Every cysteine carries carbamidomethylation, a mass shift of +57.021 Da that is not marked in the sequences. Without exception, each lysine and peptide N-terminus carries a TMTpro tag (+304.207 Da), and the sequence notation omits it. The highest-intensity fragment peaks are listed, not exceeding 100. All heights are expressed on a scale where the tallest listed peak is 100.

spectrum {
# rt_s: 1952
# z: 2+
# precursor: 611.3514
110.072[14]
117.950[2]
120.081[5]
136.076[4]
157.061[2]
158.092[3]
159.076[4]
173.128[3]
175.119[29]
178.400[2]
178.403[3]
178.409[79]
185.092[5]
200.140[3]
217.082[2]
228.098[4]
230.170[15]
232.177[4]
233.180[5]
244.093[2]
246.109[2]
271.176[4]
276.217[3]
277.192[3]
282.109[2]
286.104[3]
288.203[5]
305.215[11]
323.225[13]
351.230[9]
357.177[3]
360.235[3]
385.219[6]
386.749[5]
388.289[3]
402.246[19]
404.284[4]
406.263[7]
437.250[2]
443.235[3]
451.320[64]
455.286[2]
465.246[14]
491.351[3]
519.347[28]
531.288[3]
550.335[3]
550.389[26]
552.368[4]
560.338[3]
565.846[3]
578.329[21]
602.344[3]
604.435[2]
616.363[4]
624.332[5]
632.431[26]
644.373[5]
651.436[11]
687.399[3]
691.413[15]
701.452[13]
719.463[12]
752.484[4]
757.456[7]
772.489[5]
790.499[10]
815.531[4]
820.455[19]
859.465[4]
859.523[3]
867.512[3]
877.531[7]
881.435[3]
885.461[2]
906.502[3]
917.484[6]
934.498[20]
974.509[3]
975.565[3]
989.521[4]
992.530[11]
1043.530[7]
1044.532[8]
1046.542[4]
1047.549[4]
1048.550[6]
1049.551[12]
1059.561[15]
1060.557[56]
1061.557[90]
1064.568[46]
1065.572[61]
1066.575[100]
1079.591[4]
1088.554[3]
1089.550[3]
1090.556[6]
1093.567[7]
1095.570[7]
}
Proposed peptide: CLLENIR
Confidence in the match: 99%
Monoisotopic mass: 1220.6872 Da | Intensity explained: 17% | Bonds covered: 6 of 6 | Source protein: Up-regulator of cell proliferation (URGCP, Q8TCY9) | Position in protein: 905-911 | Measured neutral mass: 1220.688 Da | Stretches of unproven order: none
Interpreted peaks: [(175.119, "y(1)"), (578.329, "b(2)"), (934.498, "b(5)"), (402.246, "y(3)"), (820.455, "b(4)"), (691.413, "b(3)"), (465.246, "b(1)"), (305.215, "intact tag"), (757.456, "y(6)"), (385.219, "y(3)-NH3"), (288.203, "y(2)"), (644.373, "y(5)"), (271.176, "y(2)-NH3"), (158.092, "y(1)-NH3"), (602.344, "p-H2O++"), (906.502, "a(5)"), (531.288, "y(4)"), (550.335, "a(2)"), (437.250, "a(1)")]

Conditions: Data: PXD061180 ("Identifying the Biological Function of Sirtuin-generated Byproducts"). The sample was prepared from Homo sapiens. The sample: strain: HCT116; material: cell lysate; extract: soluble fraction after 48-58 °C heat gradient; multiplexed treatments: water control, O-acetyl-ADP-ribose, ADP-ribose, nicotinamide, NAD, AMP (1 mM each). The proteins had been digested by trypsin. Acquisition details: instrument Orbitrap Fusion Lumos, fragmentation HCD.